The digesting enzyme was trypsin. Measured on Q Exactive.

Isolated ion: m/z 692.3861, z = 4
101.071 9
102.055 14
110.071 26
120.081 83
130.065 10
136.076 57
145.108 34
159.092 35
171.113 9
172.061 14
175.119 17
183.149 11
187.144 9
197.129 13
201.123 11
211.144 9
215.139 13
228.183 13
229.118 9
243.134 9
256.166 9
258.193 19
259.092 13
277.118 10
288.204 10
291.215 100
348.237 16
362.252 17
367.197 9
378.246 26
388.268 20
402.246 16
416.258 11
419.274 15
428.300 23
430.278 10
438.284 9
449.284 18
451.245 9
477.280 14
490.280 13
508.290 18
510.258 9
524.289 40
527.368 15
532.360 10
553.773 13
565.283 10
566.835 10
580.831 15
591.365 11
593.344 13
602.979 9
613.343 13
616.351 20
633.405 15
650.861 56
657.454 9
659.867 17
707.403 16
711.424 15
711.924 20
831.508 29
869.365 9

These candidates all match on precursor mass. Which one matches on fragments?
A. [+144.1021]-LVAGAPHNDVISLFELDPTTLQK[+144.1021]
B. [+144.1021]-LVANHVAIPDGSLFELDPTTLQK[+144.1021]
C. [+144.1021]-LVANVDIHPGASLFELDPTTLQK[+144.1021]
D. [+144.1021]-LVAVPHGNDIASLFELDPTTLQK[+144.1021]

Final answer: D, [+144.1021]-LVAVPHGNDIASLFELDPTTLQK[+144.1021].

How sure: 99%
Fragment assignments: 101.071 is Imm-Q, 102.055 is Imm-E, 110.071 is Imm-H, 120.081 is Imm-F, 145.108 is intact tag, 171.113 is VA internal, 187.144 is TL-CO internal, 197.129 is VP internal, 201.123 is SL internal, 215.139 is TL internal, 229.118 is DI internal, 243.134 is EL internal, 258.193 is b1, 277.118 is FE internal, 291.215 is y1, 402.246 is y2-NH3, 416.258 is y6(2+), 419.274 is y2, 428.300 is b3, 524.289 is b9(2+), 527.368 is b4, 532.360 is y3, 580.831 is b10(2+), 616.351 is b11(2+), 633.405 is y4, 650.861 is b12-H2O(2+), 659.867 is b12(2+), 707.403 is b13-H2O(2+), 831.508 is y6